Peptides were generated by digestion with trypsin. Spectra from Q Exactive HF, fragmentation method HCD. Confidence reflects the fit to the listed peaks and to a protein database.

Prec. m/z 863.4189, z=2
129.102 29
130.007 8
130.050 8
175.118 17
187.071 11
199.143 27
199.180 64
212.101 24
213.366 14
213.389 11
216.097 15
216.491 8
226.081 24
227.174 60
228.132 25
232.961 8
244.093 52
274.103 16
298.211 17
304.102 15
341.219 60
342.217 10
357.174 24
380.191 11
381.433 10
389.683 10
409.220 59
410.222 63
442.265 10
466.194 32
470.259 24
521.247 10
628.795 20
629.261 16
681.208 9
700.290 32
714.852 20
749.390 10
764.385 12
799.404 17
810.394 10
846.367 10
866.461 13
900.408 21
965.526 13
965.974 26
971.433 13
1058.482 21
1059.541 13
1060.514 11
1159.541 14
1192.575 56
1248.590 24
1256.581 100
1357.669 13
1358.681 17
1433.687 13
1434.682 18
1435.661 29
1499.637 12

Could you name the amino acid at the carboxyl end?
Residue: lysine (K).

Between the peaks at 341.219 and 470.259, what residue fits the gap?
The gap comes to 129.040. The residue that fits is glutamate (E), residue mass 129.043.

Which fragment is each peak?
| m/z | ion |
|---|---|
| 466.19 | y4 |
| 629.26 | y5 |
| 700.29 | y6 |
| 900.41 | y8 |
| 971.43 | y9 |
| 1058.48 | y10 |
| 1159.54 | y11 |
| 1256.58 | y12 |
| 628.80 | y12(2+) |
| 227.17 | b2 |
| 341.22 | b3 |
| 470.26 | b4 |
| 129.10 | y1-H2O |
| 1192.58 | y12-CH4SO |
| 1435.66 | y14-CH4SO |
| 199.18 | a2 |
| 442.27 | a4 |
| 357.17 | internal-INE |

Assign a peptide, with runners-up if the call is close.
* IINEPTSASLAYGM[+15.9949]DK	confident, 99%